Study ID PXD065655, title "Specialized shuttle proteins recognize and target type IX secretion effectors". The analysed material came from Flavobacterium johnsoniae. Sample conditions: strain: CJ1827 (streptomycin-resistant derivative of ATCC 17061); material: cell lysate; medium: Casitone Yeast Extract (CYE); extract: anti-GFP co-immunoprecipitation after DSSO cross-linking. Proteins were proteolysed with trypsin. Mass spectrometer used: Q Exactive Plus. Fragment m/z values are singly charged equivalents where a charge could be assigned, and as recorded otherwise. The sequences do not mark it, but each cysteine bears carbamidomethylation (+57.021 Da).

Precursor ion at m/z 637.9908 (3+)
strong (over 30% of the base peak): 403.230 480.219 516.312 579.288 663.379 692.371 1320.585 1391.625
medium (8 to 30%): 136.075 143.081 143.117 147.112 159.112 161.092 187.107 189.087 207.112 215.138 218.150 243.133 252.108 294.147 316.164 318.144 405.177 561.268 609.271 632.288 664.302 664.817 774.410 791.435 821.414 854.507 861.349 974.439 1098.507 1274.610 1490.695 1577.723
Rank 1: HNIDVLEGNEQFINAAK
Certainty: 99%
Not ruled out: n/a
Modified residues: none | Formula: C83H130N24O28 | Calculated monoisotopic mass: 1910.9486 Da | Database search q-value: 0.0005 | Protein: Trypsin (P00761) | Position in protein: 61-77 | Protein's organism: Sus scrofa | Precursor neutral mass: 1910.951 Da | Peptide ends: one end was not made by the enzyme
Fragment ions:
- 147.112: y_1
- 218.150: y_2
- 403.230: y_4
- 516.312: y_5
- 663.379: y_6
- 791.435: y_7
- 252.108: b_2
- 480.219: b_4
- 579.288: b_5
- 692.371: b_6
- 821.414: b_7
- 561.268: b_10++
- 774.410: y_7-NH3
- 143.081: int. AA
- 215.138: int. LE-CO
- 243.133: int. LE
- 405.177: int. EQF